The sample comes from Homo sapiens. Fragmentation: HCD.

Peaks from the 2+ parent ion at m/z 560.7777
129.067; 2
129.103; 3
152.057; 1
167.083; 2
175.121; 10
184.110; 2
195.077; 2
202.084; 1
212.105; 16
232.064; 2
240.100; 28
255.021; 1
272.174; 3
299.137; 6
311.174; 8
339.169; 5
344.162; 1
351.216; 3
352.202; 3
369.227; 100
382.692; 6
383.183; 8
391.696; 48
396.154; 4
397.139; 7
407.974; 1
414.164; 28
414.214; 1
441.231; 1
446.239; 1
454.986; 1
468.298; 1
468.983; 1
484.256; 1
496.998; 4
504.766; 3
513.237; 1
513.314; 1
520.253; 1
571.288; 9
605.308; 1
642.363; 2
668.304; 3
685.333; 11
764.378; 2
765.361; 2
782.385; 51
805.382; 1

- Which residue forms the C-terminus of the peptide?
  Arginine, R.

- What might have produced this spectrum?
  [-17.0265]-QQVPNSDPPR (confident)

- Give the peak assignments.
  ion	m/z
y3	369.227
y7	782.385
y7^2+	391.696
b2	240.100
PNSD internal	414.164
a2	212.105
y6	685.333
y1	175.121
y5	571.288
y7-NH3^2+	383.183
a3	311.174
y7-H2O^2+	382.692
PNS internal	299.137
b3	339.169
y2	272.174
y3-H2O	351.216
y3-NH3	352.202
y6-NH3	668.304
y7-H2O	764.378
y7-NH3	765.361
y4	484.256
y8^2+	441.231
NS internal	202.084